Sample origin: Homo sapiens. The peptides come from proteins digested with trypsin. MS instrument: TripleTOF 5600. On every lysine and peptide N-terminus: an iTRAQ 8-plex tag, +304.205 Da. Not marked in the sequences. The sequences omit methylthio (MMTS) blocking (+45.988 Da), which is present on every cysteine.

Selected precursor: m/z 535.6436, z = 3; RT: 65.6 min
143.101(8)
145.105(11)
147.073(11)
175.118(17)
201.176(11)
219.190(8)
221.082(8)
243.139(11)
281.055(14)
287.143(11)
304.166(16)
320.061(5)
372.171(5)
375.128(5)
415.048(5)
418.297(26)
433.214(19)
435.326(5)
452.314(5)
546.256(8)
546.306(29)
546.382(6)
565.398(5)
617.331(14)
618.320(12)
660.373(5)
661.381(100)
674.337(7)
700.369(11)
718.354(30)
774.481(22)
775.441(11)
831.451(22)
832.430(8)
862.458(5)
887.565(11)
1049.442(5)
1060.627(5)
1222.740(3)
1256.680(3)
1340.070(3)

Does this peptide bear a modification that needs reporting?
No, there is none to report.

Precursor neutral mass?
Evaluating 3 × (m/z − 1.00728) gives 1603.909 Da.

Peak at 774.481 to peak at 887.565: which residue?
The interval measures 113.084 and matches leucine or isoleucine (L/I), residue mass 113.084.

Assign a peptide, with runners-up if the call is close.
LQDIITALEER (near certain)

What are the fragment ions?
- b3, 661.381
- b1, 418.297
- b4, 774.481
- y7, 831.451
- y1, 175.118
- y2, 304.166
- y5, 617.331
- y6-H2O, 700.369
- b5, 887.565

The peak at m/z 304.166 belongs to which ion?
The ion observed at m/z 304.166 is y2. It represents the last 2 residues (ER), charge 1+.

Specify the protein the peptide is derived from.
Inositol 1,4,5-trisphosphate-gated calcium channel ITPR3 (ITPR3, Q14573), residues 1595 to 1605.

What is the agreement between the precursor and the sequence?
The computed m/z is 535.6435; the error is therefore +0.1 ppm.